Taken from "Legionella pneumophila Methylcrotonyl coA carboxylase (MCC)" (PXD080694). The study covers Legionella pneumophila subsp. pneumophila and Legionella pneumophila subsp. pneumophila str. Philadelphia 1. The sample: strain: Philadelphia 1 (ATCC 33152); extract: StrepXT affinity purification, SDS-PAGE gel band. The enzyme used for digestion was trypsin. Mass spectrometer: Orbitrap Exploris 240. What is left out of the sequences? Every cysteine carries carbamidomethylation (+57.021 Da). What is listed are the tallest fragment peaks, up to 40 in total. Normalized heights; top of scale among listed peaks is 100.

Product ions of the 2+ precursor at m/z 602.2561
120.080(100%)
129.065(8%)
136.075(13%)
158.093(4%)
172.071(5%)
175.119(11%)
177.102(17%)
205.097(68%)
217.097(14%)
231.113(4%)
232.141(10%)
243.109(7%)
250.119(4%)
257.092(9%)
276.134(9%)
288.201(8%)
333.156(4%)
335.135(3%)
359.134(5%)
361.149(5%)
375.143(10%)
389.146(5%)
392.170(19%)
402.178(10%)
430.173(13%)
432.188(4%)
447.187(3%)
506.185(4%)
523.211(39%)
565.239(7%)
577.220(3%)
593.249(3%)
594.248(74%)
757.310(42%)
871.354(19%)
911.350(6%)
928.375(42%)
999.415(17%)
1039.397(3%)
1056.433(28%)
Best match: FGAGNYAMCGR
Probability correct: 99%
Alternatives: none close
PTMs: only the fixed ones | Theoretical neutral mass: 1202.4961 Da | Precursor mass error: +1.3 ppm | Bonds covered: 10 of 10 | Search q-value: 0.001 | Source protein: Propionyl CoA carboxylase beta subunit (lpg1827, Q5ZUH1) | Location: 417-427 | Species: Legionella pneumophila | Precursor neutral mass: 1202.498 Da | Cleavage: one end was not made by the enzyme | Order not shown by the fragments: none
Peak identities: [(175.12, "y1"), (232.14, "y2"), (392.17, "y3"), (523.21, "y4"), (594.25, "y5"), (757.31, "y6"), (871.35, "y7"), (928.38, "y8"), (999.42, "y9"), (1056.43, "y10"), (205.10, "b2"), (276.13, "b3"), (333.16, "b4"), (158.09, "y1-NH3"), (375.14, "y3-NH3"), (506.19, "y4-NH3"), (577.22, "y5-NH3"), (911.35, "y8-NH3"), (430.17, "b5-NH3"), (177.10, "a2"), (593.25, "parent-H2O++"), (129.07, "int(GA)"), (172.07, "int(GN)"), (243.11, "int(AGN)"), (335.14, "int(GNY)"), (120.08, "immonium F"), (136.08, "immonium Y")]